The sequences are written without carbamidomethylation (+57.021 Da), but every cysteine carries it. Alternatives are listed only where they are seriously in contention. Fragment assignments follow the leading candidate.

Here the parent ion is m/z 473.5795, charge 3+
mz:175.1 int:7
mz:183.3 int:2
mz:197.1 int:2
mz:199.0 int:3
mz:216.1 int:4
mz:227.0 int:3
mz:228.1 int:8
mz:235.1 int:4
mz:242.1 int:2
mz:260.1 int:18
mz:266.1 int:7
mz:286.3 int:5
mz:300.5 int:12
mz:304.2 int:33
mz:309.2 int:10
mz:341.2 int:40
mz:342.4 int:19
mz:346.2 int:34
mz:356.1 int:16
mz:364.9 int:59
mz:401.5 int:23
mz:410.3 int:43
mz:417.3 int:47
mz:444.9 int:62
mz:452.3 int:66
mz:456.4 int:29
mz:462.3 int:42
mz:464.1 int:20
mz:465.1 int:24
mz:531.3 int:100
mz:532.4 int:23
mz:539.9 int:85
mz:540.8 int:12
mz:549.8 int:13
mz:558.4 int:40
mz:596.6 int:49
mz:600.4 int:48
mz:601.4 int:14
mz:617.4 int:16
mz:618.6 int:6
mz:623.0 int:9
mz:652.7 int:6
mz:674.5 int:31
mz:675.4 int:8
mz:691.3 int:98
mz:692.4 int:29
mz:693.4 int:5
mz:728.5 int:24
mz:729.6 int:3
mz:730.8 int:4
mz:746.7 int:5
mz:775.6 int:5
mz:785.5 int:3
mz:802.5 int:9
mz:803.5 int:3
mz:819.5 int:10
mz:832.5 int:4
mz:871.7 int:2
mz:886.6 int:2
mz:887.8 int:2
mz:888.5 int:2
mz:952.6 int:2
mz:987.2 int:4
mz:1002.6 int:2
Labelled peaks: 175.1: y1; 304.2: y2; 417.3: y3; 531.3: y4; 266.1: y4^2; 691.3: y5; 346.2: y5^2; 819.5: y6; 410.3: y6^2; 539.9: y8^2; 596.6: y9^2; 228.1: b2; 341.2: b3; 600.4: b5; 300.5: b5^2; 728.5: b6; 364.9: b6^2; 888.5: b7; 444.9: b7^2; 1002.6: b8; 558.4: b9^2; 623.0: b10^2; 452.3: b4-NH3; 532.4: y4+i; 601.4: b5+i; 692.4: y5+i; 729.6: b6+i
Candidate peptides: {"KVIQMQCNLER": "confident"}
Molecular formula: C58H103N19O18S2; Calculated mass: 1417.7170 Da; Share of listed intensity explained: 72%; Bonds covered: 8 of 10; Stretches of unproven order: K1-V2, Q4-M5

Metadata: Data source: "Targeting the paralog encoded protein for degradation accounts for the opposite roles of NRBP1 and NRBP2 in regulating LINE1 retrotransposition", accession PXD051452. Biological source: Homo sapiens. The sample: strain: MCF-7; material: cells; extract: immunoprecipitate, in-gel trypsin digest. The digestion used trypsin. Expect fragment mass errors of up to 0.5 m/z.